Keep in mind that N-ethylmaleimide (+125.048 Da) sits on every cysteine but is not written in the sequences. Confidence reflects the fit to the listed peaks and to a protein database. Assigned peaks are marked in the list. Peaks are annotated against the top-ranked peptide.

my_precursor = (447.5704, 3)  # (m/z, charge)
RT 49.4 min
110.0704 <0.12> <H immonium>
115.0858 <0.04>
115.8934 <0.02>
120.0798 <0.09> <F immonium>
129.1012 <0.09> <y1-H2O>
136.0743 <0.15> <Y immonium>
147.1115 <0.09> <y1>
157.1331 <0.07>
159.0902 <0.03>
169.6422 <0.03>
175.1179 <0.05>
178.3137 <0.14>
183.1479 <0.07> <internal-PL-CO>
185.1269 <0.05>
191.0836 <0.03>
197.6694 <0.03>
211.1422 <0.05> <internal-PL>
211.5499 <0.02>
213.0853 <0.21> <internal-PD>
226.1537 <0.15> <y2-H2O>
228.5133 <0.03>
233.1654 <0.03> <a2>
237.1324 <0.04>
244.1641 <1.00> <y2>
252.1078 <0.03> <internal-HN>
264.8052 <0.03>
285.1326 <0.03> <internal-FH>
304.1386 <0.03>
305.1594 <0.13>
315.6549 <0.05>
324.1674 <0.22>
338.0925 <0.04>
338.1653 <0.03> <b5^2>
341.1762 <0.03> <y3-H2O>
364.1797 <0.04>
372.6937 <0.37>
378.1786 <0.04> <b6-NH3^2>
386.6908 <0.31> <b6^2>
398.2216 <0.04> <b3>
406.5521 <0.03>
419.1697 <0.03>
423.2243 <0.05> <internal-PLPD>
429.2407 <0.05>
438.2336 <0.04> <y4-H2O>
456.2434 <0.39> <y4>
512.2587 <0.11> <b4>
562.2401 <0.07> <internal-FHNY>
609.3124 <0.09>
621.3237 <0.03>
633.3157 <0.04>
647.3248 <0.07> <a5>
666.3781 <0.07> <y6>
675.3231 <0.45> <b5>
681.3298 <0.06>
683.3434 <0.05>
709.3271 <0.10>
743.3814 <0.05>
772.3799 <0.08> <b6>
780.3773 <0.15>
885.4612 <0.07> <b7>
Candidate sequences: {"LFHNYPLPDPK": "99%"}
Mods: none; Mass error: -2.3 ppm; Share of listed intensity explained: 65%; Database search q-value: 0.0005; Organism: Rhodotorula toruloides; Measured neutral mass: 1339.689 Da

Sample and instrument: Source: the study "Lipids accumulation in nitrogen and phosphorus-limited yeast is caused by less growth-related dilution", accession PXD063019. Species listed for the study: Yarrowia lipolytica and Rhodotorula toruloides. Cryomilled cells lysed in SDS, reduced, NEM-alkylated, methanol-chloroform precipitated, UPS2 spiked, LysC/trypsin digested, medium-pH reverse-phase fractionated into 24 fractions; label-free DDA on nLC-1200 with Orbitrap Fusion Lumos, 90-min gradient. Experimental condition: strain: IFO0880; material: cells; method: label-free data-dependent acquisition, Orbitrap Fusion Lumos. The digesting enzyme was trypsin. Acquired with HCD fragmentation.